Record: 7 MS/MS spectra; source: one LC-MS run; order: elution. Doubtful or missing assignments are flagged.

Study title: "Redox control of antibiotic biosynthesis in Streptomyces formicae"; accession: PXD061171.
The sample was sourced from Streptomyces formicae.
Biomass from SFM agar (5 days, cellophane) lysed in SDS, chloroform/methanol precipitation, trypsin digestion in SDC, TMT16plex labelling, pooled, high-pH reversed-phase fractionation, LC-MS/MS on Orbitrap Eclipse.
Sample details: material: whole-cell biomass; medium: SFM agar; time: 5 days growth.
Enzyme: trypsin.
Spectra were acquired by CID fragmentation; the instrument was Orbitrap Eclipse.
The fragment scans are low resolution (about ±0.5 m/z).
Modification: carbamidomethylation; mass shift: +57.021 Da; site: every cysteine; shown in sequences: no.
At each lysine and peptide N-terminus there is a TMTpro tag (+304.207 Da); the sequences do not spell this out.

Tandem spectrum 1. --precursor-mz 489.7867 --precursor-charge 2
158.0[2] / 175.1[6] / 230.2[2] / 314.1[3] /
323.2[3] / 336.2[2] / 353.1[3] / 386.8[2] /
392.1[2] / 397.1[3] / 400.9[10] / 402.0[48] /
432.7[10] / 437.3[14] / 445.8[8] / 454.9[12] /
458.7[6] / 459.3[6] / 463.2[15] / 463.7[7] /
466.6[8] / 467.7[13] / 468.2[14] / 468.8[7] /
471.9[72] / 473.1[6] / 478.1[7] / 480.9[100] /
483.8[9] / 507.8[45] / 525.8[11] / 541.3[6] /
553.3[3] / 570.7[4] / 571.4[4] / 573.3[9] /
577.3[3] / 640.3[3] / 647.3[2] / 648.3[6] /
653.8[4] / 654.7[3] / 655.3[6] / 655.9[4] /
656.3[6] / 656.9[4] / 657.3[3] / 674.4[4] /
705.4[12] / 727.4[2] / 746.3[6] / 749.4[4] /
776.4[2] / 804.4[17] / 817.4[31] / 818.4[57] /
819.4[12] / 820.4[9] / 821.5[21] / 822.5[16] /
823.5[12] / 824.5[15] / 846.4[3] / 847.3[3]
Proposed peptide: TGGGAGVR
Match probability: 90%
Other contenders: none found
Mods: only the fixed ones; Calculated mass: 977.5579 Da; Precursor mass error: +1.0 ppm; Matched intensity: 24%; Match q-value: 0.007; Protein's organism: Streptomyces formicae; Stretches of unproven order: none
Assigned peaks:
158.0[2] ? / 175.1[6] y_1 / 230.2[2] ? / 314.1[3] y_3-17 /
323.2[3] ? / 336.2[2] ? / 353.1[3] ? / 386.8[2] ? /
392.1[2] ? / 397.1[3] ? / 400.9[10] ? / 402.0[48] ? /
432.7[10] ? / 437.3[14] ? / 445.8[8] ? / 454.9[12] ? /
458.7[6] ? / 459.3[6] y_5 / 463.2[15] b_2 / 463.7[7] ? /
466.6[8] ? / 467.7[13] ? / 468.2[14] ? / 468.8[7] ? /
471.9[72] ? / 473.1[6] ? / 478.1[7] ? / 480.9[100] parent-18^2+ /
483.8[9] ? / 507.8[45] ? / 525.8[11] ? / 541.3[6] ? /
553.3[3] ? / 570.7[4] ? / 571.4[4] ? / 573.3[9] y_7 /
577.3[3] b_4 / 640.3[3] ? / 647.3[2] ? / 648.3[6] b_5 /
653.8[4] ? / 654.7[3] ? / 655.3[6] ? / 655.9[4] ? /
656.3[6] ? / 656.9[4] ? / 657.3[3] ? / 674.4[4] ? /
705.4[12] b_6 / 727.4[2] ? / 746.3[6] ? / 749.4[4] ? /
776.4[2] a_7 / 804.4[17] b_7 / 817.4[31] ? / 818.4[57] ? /
819.4[12] ? / 820.4[9] ? / 821.5[21] ? / 822.5[16] ? /
823.5[12] ? / 824.5[15] ? / 846.4[3] ? / 847.3[3] ?

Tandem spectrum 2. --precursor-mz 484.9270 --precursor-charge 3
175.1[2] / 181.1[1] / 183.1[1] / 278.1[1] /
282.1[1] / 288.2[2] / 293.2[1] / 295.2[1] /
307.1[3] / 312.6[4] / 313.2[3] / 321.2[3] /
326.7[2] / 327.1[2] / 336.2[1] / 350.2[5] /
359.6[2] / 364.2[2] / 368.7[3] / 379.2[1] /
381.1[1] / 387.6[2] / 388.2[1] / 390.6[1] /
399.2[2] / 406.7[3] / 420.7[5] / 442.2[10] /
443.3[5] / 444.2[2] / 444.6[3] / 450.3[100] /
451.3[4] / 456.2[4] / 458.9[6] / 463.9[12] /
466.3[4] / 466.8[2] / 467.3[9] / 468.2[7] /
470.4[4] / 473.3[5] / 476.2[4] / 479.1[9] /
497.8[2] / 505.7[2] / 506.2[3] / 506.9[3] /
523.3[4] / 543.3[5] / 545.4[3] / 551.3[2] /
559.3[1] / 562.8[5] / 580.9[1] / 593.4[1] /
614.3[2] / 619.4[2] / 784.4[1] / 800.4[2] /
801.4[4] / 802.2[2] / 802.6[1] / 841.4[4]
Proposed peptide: no confident match

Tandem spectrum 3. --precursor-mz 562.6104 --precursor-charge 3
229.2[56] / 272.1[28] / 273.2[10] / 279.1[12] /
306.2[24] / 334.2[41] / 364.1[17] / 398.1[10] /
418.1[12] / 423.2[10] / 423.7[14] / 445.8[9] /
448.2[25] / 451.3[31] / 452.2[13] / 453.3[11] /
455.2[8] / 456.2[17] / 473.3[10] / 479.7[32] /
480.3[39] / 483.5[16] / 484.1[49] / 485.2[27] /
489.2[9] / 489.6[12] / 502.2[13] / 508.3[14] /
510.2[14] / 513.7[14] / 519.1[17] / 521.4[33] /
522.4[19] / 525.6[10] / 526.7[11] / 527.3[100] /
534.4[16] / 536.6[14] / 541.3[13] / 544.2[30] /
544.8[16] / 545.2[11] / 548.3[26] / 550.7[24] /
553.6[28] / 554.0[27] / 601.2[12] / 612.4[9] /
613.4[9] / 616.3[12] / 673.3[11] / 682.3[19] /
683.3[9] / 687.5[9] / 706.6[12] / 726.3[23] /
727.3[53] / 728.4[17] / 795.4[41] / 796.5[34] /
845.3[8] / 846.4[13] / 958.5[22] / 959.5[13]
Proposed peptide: FDDIYDQPDPR picked at isotope +1
Match probability: 90%
Other contenders: none found
Mods: only the fixed ones; Calculated mass: 1683.8065 Da; Matched intensity: 26%; Stretches of unproven order: F1-D3, P8-D9, P10-R11
Assigned peaks:
229.2[56] ? / 272.1[28] y_2 / 273.2[10] ? / 279.1[12] ? /
306.2[24] ? / 334.2[41] ? / 364.1[17] y_6^2+ / 398.1[10] ? /
418.1[12] ? / 423.2[10] ? / 423.7[14] ? / 445.8[9] y_7^2+ /
448.2[25] ? / 451.3[31] ? / 452.2[13] ? / 453.3[11] ? /
455.2[8] ? / 456.2[17] ? / 473.3[10] ? / 479.7[32] b_5^2+ /
480.3[39] ? / 483.5[16] ? / 484.1[49] y_4 / 485.2[27] ? /
489.2[9] ? / 489.6[12] ? / 502.2[13] y_8^2+ / 508.3[14] ? /
510.2[14] ? / 513.7[14] ? / 519.1[17] ? / 521.4[33] ? /
522.4[19] ? / 525.6[10] ? / 526.7[11] ? / 527.3[100] ? /
534.4[16] ? / 536.6[14] ? / 541.3[13] ? / 544.2[30] ? /
544.8[16] ? / 545.2[11] ? / 548.3[26] ? / 550.7[24] ? /
553.6[28] ? / 554.0[27] ? / 601.2[12] b_7^2+ / 612.4[9] y_5 /
613.4[9] ? / 616.3[12] ? / 673.3[11] ? / 682.3[19] b_3 /
683.3[9] b_3 M+1 / 687.5[9] ? / 706.6[12] ? / 726.3[23] ? /
727.3[53] y_6 / 728.4[17] y_6 M+1 / 795.4[41] b_4 / 796.5[34] ? /
845.3[8] ? / 846.4[13] ? / 958.5[22] b_5 / 959.5[13] b_5 M+1

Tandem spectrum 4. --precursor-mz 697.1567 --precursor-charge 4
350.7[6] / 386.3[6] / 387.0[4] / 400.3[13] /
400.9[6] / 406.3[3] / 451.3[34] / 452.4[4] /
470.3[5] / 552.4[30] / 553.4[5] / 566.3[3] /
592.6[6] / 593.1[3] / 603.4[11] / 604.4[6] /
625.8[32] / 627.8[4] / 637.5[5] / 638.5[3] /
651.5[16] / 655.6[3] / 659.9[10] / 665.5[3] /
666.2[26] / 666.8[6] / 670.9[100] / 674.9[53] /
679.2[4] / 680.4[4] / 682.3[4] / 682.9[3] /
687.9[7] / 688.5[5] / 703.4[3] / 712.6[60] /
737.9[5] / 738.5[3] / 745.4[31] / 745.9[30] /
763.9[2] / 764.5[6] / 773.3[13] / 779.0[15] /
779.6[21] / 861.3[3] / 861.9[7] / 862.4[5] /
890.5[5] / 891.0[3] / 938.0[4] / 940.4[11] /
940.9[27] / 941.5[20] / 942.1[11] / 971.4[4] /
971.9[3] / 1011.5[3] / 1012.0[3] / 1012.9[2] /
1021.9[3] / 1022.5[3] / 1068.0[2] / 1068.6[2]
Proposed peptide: KGLAPHFDADDVFLVTK
Match probability: 85%
Other contenders: none found
Mods: only the fixed ones; Calculated mass: 2784.5996 Da; Precursor mass error: -0.7 ppm; Matched intensity: 41%; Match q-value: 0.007; Protein's organism: Streptomyces formicae; Stretches of unproven order: K1-L3, P5-V12
Assigned peaks:
350.7[6] ? / 386.3[6] ? / 387.0[4] ? / 400.3[13] ? /
400.9[6] ? / 406.3[3] ? / 451.3[34] y_1 / 452.4[4] y_1 M+1 /
470.3[5] ? / 552.4[30] y_2 / 553.4[5] y_2 M+1 / 566.3[3] ? /
592.6[6] ? / 593.1[3] ? / 603.4[11] y_13^3+ / 604.4[6] ? /
625.8[32] b_12^3+ / 627.8[4] ? / 637.5[5] ? / 638.5[3] ? /
651.5[16] y_3 / 655.6[3] ? / 659.9[10] ? / 665.5[3] ? /
666.2[26] ? / 666.8[6] ? / 670.9[100] ? / 674.9[53] b_13^3+ /
679.2[4] ? / 680.4[4] ? / 682.3[4] ? / 682.9[3] ? /
687.9[7] ? / 688.5[5] ? / 703.4[3] ? / 712.6[60] b_14^3+ /
737.9[5] ? / 738.5[3] ? / 745.4[31] b_15^3+ / 745.9[30] ? /
763.9[2] ? / 764.5[6] y_4 / 773.3[13] b_9^2+ or b_16-18^3+ / 779.0[15] ? /
779.6[21] ? / 861.3[3] ? / 861.9[7] ? / 862.4[5] ? /
890.5[5] ? / 891.0[3] ? / 938.0[4] ? / 940.4[11] y_14^2+ /
940.9[27] ? / 941.5[20] ? / 942.1[11] ? / 971.4[4] ? /
971.9[3] ? / 1011.5[3] ? / 1012.0[3] ? / 1012.9[2] ? /
1021.9[3] ? / 1022.5[3] ? / 1068.0[2] ? / 1068.6[2] ?

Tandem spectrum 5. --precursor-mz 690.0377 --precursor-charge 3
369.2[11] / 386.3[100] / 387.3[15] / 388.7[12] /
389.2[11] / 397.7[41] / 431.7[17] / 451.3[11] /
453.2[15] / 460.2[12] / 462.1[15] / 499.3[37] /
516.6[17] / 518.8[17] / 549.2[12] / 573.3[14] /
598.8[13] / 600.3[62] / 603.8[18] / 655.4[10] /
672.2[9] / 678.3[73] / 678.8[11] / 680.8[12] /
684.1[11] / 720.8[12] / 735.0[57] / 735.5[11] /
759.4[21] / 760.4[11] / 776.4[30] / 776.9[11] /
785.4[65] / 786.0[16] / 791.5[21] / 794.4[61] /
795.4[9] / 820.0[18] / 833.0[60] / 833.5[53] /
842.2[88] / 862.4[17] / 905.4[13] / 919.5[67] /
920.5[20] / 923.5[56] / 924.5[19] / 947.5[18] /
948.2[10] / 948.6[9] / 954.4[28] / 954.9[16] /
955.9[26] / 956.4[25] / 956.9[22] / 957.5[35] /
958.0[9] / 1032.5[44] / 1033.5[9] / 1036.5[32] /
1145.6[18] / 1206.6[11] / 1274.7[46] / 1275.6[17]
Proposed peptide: no reliable match

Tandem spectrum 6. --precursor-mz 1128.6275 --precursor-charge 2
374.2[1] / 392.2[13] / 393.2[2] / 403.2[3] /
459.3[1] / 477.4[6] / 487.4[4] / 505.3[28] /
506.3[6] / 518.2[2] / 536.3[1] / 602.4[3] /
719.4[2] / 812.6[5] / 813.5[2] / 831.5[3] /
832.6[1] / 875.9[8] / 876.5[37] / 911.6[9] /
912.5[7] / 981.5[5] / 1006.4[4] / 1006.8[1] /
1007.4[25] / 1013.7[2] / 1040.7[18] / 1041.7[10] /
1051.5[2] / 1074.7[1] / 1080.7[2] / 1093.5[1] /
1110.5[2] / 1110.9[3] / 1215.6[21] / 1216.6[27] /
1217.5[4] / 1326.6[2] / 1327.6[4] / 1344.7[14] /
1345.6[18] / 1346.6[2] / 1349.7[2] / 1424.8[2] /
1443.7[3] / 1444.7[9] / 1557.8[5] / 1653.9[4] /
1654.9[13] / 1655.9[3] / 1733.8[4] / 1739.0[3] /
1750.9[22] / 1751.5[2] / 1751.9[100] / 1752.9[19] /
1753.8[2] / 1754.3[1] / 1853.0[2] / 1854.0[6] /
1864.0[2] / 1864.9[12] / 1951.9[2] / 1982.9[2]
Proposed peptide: unidentified

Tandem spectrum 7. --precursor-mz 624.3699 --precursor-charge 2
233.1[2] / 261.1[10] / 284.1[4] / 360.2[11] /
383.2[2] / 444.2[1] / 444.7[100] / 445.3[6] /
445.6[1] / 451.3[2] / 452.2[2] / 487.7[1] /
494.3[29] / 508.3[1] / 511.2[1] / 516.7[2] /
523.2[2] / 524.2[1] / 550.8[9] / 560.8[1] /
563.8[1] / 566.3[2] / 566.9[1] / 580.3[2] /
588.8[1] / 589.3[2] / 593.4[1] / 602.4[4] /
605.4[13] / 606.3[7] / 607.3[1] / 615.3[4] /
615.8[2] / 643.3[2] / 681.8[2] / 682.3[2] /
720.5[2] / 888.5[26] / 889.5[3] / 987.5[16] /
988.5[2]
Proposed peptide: not identified